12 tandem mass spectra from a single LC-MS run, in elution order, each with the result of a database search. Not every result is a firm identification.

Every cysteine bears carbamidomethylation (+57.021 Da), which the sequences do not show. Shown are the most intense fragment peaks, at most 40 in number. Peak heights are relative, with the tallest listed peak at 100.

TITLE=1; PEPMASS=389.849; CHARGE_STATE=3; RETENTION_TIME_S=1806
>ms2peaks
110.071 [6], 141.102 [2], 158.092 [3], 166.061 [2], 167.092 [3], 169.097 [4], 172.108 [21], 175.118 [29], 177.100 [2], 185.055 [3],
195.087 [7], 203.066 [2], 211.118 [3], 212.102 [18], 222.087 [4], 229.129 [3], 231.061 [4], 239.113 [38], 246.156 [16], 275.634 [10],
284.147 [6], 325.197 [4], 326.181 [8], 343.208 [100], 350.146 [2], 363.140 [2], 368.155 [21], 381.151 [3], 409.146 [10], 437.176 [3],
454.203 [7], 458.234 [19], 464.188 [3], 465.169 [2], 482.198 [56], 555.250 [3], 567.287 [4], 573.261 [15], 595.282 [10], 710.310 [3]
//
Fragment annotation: {"175.118": "y1", "246.156": "y2", "343.208": "y3", "172.108": "y3++", "458.234": "y4", "573.261": "y5", "239.113": "b2", "368.155": "b3", "482.198": "b4", "595.282": "b5", "710.310": "b6", "158.092": "y1-NH3", "229.129": "y2-NH3", "325.197": "y3-H2O", "326.181": "y3-NH3", "555.250": "y5-H2O", "350.146": "b3-H2O", "464.188": "b4-H2O", "465.169": "b4-NH3", "211.118": "a2", "454.203": "a4", "567.287": "a5", "141.102": "internal-PA-CO", "169.097": "internal-PA", "203.066": "internal-DD-CO", "231.061": "internal-DD", "363.140": "internal-HEN-H2O", "381.151": "internal-HEN", "110.071": "immonium H"}
Peptide: THENIDDPAR
Confidence in the match: very high
Alternative assignments: n/a
Formula: C47H74N16O19
Explained intensity: 85%
Neutral mass: 1166.525 Da

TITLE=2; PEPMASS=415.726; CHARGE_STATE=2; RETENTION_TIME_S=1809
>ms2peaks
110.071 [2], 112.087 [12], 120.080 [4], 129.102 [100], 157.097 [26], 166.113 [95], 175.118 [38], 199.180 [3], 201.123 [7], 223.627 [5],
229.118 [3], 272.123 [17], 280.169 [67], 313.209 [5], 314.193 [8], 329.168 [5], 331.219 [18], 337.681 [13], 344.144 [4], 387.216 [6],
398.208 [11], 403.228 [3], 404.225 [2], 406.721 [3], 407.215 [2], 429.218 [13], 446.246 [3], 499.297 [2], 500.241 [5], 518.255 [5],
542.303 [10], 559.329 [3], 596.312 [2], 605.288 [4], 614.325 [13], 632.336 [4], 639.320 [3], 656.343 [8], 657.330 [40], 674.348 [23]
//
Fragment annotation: {"175.118": "y1", "331.219": "y2", "446.246": "y3", "559.329": "y4", "280.169": "y4++", "337.681": "y5++", "387.216": "y6++", "157.097": "b2", "272.123": "b3", "313.209": "y2-H2O", "314.193": "y2-NH3", "429.218": "y3-NH3", "542.303": "y4-NH3", "657.330": "y5-NH3", "329.168": "y5-NH3++", "129.102": "a2", "406.721": "precursor-H2O++", "407.215": "precursor-NH3++", "201.123": "internal-DI-CO", "229.118": "internal-DI", "344.144": "internal-DID", "112.087": "immonium R-NH3"}
Peptide: GVDIDRR
Confidence in the match: very high
Alternative assignments: n/a
Formula: C33H59N13O12
Explained intensity: 68%
Neutral mass: 829.437 Da

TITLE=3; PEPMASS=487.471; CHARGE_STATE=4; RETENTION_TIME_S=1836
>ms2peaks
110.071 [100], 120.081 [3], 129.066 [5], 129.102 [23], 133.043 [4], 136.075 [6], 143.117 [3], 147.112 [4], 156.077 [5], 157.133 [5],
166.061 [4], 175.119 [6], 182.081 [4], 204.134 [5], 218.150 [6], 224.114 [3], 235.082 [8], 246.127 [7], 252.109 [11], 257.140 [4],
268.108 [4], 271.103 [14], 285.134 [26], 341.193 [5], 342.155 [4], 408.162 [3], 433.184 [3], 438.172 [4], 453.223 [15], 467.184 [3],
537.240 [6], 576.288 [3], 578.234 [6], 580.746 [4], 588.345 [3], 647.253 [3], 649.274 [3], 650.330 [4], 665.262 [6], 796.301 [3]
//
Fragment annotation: {"271.103": "y2", "408.162": "y3", "665.262": "y5", "796.301": "y6", "467.184": "y7++", "580.746": "y9++", "649.274": "y10++", "433.184": "y10+++", "252.109": "b2", "438.172": "b4", "537.240": "b5", "650.330": "b6", "576.288": "b10++", "647.253": "y5-H2O", "235.082": "b2-NH3", "224.114": "a2", "110.071": "immonium H"}
Peptide: NHEGVLHLNHMEQHHD
Confidence in the match: very high
Alternative assignments: n/a
Formula: C81H119N29O26S
Explained intensity: 54%
Neutral mass: 1945.855 Da

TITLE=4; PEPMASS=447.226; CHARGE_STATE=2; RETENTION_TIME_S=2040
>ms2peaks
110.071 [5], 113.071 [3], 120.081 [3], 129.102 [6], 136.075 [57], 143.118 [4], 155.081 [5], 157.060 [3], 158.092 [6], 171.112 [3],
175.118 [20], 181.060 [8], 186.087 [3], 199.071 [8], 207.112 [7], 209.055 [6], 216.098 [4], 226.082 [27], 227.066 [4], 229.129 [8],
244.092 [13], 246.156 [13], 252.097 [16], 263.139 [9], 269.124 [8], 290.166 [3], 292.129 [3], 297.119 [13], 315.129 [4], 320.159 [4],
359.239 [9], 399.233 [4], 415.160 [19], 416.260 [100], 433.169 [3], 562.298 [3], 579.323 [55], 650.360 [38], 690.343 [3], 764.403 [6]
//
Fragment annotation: {"175.118": "y1", "246.156": "y2", "359.239": "y3", "416.260": "y4", "579.323": "y5", "290.166": "y5++", "650.360": "y6", "764.403": "y7", "244.092": "b2", "315.129": "b3", "158.092": "y1-NH3", "229.129": "y2-NH3", "399.233": "y4-NH3", "562.298": "y5-NH3", "226.082": "b2-H2O", "227.066": "b2-NH3", "297.119": "b3-H2O", "216.098": "a2", "143.118": "internal-GL-CO", "171.112": "internal-GL", "186.087": "internal-NA", "292.129": "internal-AYG", "136.075": "immonium Y"}
Peptide: ENAYGLAR
Confidence in the match: very high
Alternative assignments: n/a
Formula: C38H60N12O13
Explained intensity: 78%
Neutral mass: 892.437 Da

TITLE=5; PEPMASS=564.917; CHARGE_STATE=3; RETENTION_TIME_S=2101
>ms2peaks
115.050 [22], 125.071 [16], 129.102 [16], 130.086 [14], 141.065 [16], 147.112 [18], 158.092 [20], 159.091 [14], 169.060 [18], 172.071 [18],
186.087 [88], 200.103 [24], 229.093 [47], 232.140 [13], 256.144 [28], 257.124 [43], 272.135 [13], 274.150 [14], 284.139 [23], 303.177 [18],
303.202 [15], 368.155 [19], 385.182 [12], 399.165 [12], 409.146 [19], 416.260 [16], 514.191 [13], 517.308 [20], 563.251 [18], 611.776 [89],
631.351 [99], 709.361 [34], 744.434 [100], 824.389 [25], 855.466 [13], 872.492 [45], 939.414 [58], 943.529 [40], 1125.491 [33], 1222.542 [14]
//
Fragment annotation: {"147.112": "y1", "303.202": "y3", "709.361": "y7", "824.389": "y8", "939.414": "y9", "1125.491": "y10", "563.251": "y10++", "1222.542": "y11", "611.776": "y11++", "115.050": "b2", "229.093": "b3", "129.102": "y1-H2O", "130.086": "y1-NH3", "399.165": "internal-PWD", "514.191": "internal-PWDD", "159.091": "immonium W"}
Peptide: GGNAGNPWDDGPHDGVK
Confidence in the match: very high
Alternative assignments: n/a
Formula: C71H101N23O26
Explained intensity: 38%
Neutral mass: 1691.729 Da

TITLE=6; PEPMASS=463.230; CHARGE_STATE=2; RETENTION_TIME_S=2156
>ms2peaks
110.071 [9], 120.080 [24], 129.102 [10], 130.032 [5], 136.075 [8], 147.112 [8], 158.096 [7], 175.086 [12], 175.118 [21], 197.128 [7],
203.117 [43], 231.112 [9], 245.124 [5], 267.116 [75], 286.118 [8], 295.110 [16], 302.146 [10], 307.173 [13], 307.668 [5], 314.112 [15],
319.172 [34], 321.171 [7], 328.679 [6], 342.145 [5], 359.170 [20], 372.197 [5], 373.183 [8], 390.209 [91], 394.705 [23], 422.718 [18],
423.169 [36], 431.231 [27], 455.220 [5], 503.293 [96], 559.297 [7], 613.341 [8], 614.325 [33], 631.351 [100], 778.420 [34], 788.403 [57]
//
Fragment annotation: {"175.118": "y1", "319.172": "y3", "390.209": "y4", "503.293": "y5", "631.351": "y6", "778.420": "y7", "295.110": "b2", "423.169": "b3", "245.124": "y2-NH3", "302.146": "y3-NH3", "372.197": "y4-H2O", "373.183": "y4-NH3", "613.341": "y6-H2O", "614.325": "y6-NH3", "307.173": "y6-H2O++", "307.668": "y6-NH3++", "231.112": "b2-CH4SO", "359.170": "b3-CH4SO", "267.116": "a2", "431.231": "precursor-CH4SO++", "120.080": "immonium F"}
Peptide: M[Oxidation]FQIAGSR
Confidence in the match: very high
Alternative assignments: n/a
Formula: C39H64N12O12S
Explained intensity: 72%
Source protein: 11S globulin (BnaC08g43570D, A0A078FAN5)
Protein's organism: Brassica napus
Neutral mass: 924.445 Da

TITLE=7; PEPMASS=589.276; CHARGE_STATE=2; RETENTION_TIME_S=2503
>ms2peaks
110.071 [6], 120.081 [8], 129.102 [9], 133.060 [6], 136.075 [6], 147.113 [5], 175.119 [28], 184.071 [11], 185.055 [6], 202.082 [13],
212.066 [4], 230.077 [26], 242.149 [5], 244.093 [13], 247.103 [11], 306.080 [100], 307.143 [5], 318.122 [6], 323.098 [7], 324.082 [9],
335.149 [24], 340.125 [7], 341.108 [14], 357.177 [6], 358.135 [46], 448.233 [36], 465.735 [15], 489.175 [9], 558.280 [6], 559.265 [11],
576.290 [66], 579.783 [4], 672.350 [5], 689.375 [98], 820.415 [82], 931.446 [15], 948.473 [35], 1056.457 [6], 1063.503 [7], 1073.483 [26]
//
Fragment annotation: {"175.119": "y1", "335.149": "y2", "448.233": "y3", "576.290": "y4", "689.375": "y5", "820.415": "y6", "948.473": "y7", "1063.503": "y8", "230.077": "b2", "358.135": "b3", "489.175": "b4", "318.122": "y2-NH3", "558.280": "y4-H2O", "559.265": "y4-NH3", "672.350": "y5-NH3", "931.446": "y7-NH3", "212.066": "b2-H2O", "340.125": "b3-H2O", "341.108": "b3-NH3", "202.082": "a2", "242.149": "internal-LQ", "244.093": "internal-DQ"}
Peptide: NDQMLQLCR
Confidence in the match: very high
Alternative assignments: n/a
Formula: C46H80N16O16S2
Explained intensity: 69%
Neutral mass: 1176.537 Da

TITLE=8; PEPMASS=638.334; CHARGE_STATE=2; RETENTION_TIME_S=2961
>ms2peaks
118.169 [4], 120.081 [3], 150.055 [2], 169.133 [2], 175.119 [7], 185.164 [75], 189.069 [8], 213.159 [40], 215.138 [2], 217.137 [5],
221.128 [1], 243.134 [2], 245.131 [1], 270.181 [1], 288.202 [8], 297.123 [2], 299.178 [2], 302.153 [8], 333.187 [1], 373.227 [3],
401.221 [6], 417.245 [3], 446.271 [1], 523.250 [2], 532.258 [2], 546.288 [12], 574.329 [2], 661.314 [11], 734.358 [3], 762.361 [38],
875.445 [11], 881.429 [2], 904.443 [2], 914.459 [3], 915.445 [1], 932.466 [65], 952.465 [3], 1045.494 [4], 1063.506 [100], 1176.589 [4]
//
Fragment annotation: {"175.119": "y1", "288.202": "y2", "417.245": "y3", "546.288": "y4", "661.314": "y5", "762.361": "y6", "875.445": "y7", "932.466": "y8", "1063.506": "y9", "532.258": "y9++", "1176.589": "y10", "213.159": "b2", "401.221": "b4", "914.459": "y8-H2O", "915.445": "y8-NH3", "1045.494": "y9-H2O", "523.250": "y9-H2O++", "185.164": "a2", "373.227": "a4", "189.069": "internal-MG", "215.138": "internal-LT", "217.137": "internal-IM-CO", "243.134": "internal-EL", "245.131": "internal-IM", "302.153": "internal-IMG"}
Peptide: VIMGLTDEELR
Confidence in the match: very high
Alternative assignments: n/a
Formula: C54H94N14O19S
Explained intensity: 93%
Neutral mass: 1274.653 Da

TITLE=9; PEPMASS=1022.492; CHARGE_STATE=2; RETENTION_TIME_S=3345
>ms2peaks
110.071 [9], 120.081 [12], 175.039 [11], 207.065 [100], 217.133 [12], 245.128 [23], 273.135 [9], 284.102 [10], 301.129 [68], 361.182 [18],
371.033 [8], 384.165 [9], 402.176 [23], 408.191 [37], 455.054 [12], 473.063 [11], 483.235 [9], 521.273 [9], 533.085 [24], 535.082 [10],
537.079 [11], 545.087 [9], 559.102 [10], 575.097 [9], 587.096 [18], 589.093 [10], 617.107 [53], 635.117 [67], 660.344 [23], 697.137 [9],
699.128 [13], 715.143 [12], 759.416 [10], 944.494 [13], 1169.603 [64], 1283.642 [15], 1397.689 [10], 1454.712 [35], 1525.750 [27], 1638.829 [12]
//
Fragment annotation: {"301.129": "b2", "402.176": "b3", "1525.750": "y14-H2O", "384.165": "b3-H2O", "483.235": "b4-H2O", "273.135": "a2", "110.071": "immonium H", "120.081": "immonium F"}
Peptide: YHTVFDFGKEQVGFAEAV
Confidence in the match: low
Alternative assignments: n/a
Neutral mass: 2042.969 Da

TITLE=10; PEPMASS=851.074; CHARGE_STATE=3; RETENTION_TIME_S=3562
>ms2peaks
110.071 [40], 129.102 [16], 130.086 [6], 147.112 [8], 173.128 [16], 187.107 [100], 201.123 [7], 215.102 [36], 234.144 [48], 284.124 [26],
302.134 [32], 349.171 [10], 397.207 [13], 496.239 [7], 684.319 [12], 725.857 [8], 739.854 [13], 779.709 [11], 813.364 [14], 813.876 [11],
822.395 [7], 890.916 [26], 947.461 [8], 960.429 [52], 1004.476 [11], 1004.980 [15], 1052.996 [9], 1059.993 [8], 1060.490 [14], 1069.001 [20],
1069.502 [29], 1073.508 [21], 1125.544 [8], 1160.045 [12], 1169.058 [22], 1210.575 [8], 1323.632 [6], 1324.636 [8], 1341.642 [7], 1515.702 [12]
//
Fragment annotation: {"147.112": "y1", "234.144": "y2", "349.171": "y3", "496.239": "y4", "684.319": "y6", "813.364": "y7", "960.429": "y8", "1073.508": "y9", "1210.575": "y10", "1515.702": "y13", "890.916": "y15++", "947.461": "y16++", "1004.476": "y17++", "1069.001": "y18++", "1125.544": "y19++", "1169.058": "y20++", "779.709": "y20+++", "215.102": "b2", "302.134": "b3", "1341.642": "b12", "739.854": "b13++", "129.102": "y1-H2O", "130.086": "y1-NH3", "813.876": "y14-NH3++", "1059.993": "y18-H2O++", "1060.490": "y18-NH3++", "1160.045": "y20-H2O++", "284.124": "b3-H2O", "397.207": "b4-H2O", "1323.632": "b12-H2O", "187.107": "a2", "173.128": "internal-SI-CO", "201.123": "internal-SI", "110.071": "immonium H", "1004.980": "y17++ iso1", "1069.502": "y18++ iso1", "1324.636": "b12-H2O iso1"}
Peptide: DVSIENLHQGFTHIFESTFDSK
Confidence in the match: very high
Alternative assignments: n/a
Formula: C114H167N29O38
Explained intensity: 97%
Neutral mass: 2550.200 Da

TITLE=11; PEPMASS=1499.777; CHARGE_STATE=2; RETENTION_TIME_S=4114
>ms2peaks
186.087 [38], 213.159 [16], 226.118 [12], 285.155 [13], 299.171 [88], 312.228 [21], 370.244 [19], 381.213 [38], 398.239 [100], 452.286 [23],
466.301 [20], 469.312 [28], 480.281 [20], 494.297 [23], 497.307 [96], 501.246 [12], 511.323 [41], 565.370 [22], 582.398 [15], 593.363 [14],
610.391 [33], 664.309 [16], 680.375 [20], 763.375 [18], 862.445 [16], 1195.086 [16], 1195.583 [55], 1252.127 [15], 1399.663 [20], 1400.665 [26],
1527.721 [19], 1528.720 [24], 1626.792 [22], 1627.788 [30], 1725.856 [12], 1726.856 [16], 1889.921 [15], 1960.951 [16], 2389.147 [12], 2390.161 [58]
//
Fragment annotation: {"381.213": "y3", "494.297": "y4", "680.375": "y5", "1399.663": "y11", "1527.721": "y12", "1626.792": "y13", "1725.856": "y14", "2389.147": "y20", "1195.086": "y20++", "186.087": "b2", "299.171": "b3", "398.239": "b4", "497.307": "b5", "610.391": "b6", "480.281": "b5-NH3", "593.363": "b6-NH3", "370.244": "a4", "469.312": "a5", "582.398": "a6", "213.159": "internal-LV", "226.118": "internal-PQ", "312.228": "internal-LVV", "501.246": "internal-PQGFA", "664.309": "internal-PQGFAY", "1400.665": "y11 iso1", "1528.720": "y12 iso1", "1627.788": "y13 iso1", "1726.856": "y14 iso1"}
Peptide: GQLVVIPQGFAYVVQSQNNFEWISFK
Confidence in the match: high
Alternative assignments: n/a
Formula: C142H208N34O38
Explained intensity: 72%
Neutral mass: 2997.539 Da

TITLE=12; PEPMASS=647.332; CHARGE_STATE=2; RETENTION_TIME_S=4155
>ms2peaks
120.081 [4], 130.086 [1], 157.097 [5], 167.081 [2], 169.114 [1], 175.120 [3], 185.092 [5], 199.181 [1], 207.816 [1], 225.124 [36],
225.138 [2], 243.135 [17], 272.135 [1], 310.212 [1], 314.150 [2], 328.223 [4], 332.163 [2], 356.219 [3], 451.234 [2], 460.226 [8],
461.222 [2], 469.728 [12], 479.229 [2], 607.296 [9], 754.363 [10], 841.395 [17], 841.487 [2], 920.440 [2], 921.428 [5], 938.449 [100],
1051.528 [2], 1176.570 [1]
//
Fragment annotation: {"175.120": "y1", "460.226": "y4", "607.296": "y5", "754.363": "y6", "841.395": "y7", "938.449": "y8", "469.728": "y8++", "1051.528": "y9", "243.135": "b2", "356.219": "b3", "272.135": "y2-NH3", "920.440": "y8-H2O", "921.428": "y8-NH3", "225.124": "b2-H2O", "328.223": "a3", "157.097": "internal-PS-CO", "167.081": "internal-PS-H2O", "185.092": "internal-PS", "314.150": "internal-PSF-H2O", "332.163": "internal-PSF", "479.229": "internal-PSFF", "120.081": "immonium F"}
Peptide: [Acetyl]-SLIPSFFGNNR
Confidence in the match: very high
Alternative assignments: n/a
Formula: C59H88N16O17
Explained intensity: 95%
Neutral mass: 1292.649 Da

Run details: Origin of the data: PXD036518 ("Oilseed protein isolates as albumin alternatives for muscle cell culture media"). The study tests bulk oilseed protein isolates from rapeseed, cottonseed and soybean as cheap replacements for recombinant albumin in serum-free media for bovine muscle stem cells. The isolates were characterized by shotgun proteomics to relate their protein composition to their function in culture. Recorded for this sample: organism: Brassica napus; material: rapeseed protein isolate; extract: alkaline extraction, acid precipitation, soluble at pH 7.2, ultrafiltration 3 kDa. Protease: trypsin. Acquisition details: instrument Orbitrap Exploris 480, fragmentation HCD.